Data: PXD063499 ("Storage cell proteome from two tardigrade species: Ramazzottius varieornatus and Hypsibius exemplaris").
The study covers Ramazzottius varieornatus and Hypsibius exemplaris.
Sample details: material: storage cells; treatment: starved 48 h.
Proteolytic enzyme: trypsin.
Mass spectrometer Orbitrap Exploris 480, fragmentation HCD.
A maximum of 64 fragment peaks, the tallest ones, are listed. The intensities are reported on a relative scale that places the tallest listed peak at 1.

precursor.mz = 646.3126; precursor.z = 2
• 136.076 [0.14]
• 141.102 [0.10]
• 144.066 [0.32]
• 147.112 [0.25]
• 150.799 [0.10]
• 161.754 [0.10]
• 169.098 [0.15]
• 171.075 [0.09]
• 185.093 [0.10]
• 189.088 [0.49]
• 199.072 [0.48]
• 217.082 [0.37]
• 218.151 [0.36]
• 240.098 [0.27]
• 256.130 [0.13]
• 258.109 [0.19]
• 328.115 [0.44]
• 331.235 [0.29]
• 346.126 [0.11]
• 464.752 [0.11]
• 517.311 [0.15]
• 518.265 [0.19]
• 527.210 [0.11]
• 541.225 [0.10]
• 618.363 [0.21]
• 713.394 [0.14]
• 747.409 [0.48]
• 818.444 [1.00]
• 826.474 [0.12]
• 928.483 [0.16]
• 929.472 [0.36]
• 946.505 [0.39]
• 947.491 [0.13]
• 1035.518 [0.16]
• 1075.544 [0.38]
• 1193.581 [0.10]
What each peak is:
* 147.112 = y(1)
* 218.151 = y(2)
* 331.235 = y(3)
* 517.311 = y(4)
* 618.363 = y(5)
* 747.409 = y(6)
* 818.444 = y(7)
* 946.505 = y(8)
* 1075.544 = y(9)
* 217.082 = b(2)
* 346.126 = b(3)
* 929.472 = y(8)-NH3
* 464.752 = y(8)-H2O²⁺
* 199.072 = b(2)-H2O
* 328.115 = b(3)-H2O
* 527.210 = b(5)-H2O
* 189.088 = a(2)
* 240.098 = int EQ-H2O
* 258.109 = int EQ
Rank 1: DTEQAETWLAK
How sure: high, 99%
Competing matches: nothing close
PTMs: none; Chemical formula: C56H86N14O21; Error: +1.1 ppm; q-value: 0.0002; Precursor neutral mass: 1290.611 Da